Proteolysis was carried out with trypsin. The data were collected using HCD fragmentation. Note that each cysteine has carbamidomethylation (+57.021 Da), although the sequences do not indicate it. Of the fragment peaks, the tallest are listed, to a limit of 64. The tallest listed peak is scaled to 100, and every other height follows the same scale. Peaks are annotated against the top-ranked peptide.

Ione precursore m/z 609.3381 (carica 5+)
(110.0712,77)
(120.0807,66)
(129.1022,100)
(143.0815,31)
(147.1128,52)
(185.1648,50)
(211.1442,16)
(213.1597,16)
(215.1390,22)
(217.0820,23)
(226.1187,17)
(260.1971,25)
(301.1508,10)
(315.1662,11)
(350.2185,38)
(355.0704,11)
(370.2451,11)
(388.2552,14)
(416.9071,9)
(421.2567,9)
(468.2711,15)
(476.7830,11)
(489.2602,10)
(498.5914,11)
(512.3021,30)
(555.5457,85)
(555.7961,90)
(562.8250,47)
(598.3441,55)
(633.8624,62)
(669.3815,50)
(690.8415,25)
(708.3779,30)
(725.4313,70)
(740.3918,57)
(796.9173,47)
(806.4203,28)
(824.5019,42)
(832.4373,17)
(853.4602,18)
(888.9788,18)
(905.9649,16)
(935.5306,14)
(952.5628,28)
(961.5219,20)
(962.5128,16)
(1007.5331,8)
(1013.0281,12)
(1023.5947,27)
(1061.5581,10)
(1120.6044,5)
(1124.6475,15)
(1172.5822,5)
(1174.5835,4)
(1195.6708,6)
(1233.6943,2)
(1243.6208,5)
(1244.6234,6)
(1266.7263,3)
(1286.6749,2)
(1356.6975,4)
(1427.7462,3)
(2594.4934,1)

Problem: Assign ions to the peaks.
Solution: 147.1128 y(1) +K | 260.1971 y(2) +L | 388.2552 y(3) +Q | 725.4313 y(6) +SHL | 824.5019 y(7) +V | 952.5628 y(8) +Q | 476.7830 y(8)²⁺ | 1023.5947 y(9) +A | 512.3021 y(9)²⁺ | 1124.6475 y(10) +T | 562.8250 y(10)²⁺ | 1195.6708 y(11) +A | 598.3441 y(11)²⁺ | 1266.7263 y(12) +A | 633.8624 y(12)²⁺ | 669.3815 y(13)²⁺ +A | 213.1597 b(2) +VL | 350.2185 b(3) +H | 421.2567 b(4) +A | 1233.6943 b(11) | 796.9173 b(14)²⁺ +TEE | 853.4602 b(15)²⁺ +L | 888.9788 b(16)²⁺ +A | 740.3918 b(21)³⁺ | 129.1022 y(1)-H2O | 370.2451 y(3)-H2O | 935.5306 y(8)-NH3 | 468.2711 y(8)-NH3²⁺ | 185.1648 a(2) | 143.0815 int(AA) | 301.1508 int(TAQ) | 315.1662 int(QVS) | 110.0712 imm(H)

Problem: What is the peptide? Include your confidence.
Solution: VLHAEQEKAKVTEELAAATAQVSHLQLK
Confidence in the match: almost certain
Next best: none

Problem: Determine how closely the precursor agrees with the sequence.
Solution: Calculated m/z: 609.3375; error: +1.0 ppm.

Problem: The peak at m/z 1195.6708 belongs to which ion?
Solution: The ion y(11) accounts for m/z 1195.6708: the last 11 residues (ATAQVSHLQLK), charge 1+.